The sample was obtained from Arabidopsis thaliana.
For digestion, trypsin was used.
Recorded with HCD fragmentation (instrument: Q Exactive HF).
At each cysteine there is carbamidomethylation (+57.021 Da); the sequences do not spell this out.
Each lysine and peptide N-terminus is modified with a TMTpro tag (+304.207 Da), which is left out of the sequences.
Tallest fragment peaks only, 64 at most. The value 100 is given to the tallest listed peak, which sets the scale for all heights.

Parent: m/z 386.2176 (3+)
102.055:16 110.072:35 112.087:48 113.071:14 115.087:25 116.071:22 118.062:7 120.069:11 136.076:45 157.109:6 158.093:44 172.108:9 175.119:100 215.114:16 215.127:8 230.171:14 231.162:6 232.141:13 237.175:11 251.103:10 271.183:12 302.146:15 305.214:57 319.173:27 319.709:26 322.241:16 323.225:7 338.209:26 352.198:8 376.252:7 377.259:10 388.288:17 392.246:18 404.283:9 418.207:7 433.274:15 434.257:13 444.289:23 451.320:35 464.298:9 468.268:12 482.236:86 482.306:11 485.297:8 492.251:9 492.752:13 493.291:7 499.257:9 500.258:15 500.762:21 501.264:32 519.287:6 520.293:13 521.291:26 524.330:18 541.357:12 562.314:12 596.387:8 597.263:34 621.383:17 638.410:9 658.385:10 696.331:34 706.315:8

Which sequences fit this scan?
1. RVDYSGR	0.99

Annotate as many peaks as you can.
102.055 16 ?
110.072 35 ?
112.087 48 imm(R-NH3)
113.071 14 ?
115.087 25 ?
116.071 22 ?
118.062 7 ?
120.069 11 ?
136.076 45 imm(Y)
157.109 6 y1-H2O
158.093 44 y1-NH3
172.108 9 ?
175.119 100 y1
215.114 16 y2-NH3
215.127 8 ?
230.171 14 ?
231.162 6 b1(2+)
232.141 13 y2
237.175 11 ?
251.103 10 ?
271.183 12 ?
302.146 15 y3-NH3
305.214 57 whole tag
319.173 27 y3
319.709 26 ?
322.241 16 ?
323.225 7 ?
338.209 26 b3(2+)
352.198 8 ?
376.252 7 ?
377.259 10 ?
388.288 17 ?
392.246 18 ?
404.283 9 ?
418.207 7 ?
433.274 15 ?
434.257 13 ?
444.289 23 ?
451.320 35 ?
464.298 9 ?
468.268 12 ?
482.236 86 y4
482.306 11 ?
485.297 8 ?
492.251 9 ?
492.752 13 ?
493.291 7 ?
499.257 9 ?
500.258 15 ?
500.762 21 ?
501.264 32 ?
519.287 6 ?
520.293 13 ?
521.291 26 ?
524.330 18 ?
541.357 12 ?
562.314 12 ?
596.387 8 ?
597.263 34 y5
621.383 17 ?
638.410 9 ?
658.385 10 b3-NH3
696.331 34 y6
706.315 8 ?

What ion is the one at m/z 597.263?
m/z 597.263 is assigned as y5, that is, the last 5 residues (DYSGR), charge 1+.

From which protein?
DNA-directed RNA polymerase subunit beta' (rpoC1, P56763), residues 375 to 381.

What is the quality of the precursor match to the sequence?
Theory gives m/z 386.2180; the error is then -1.0 ppm.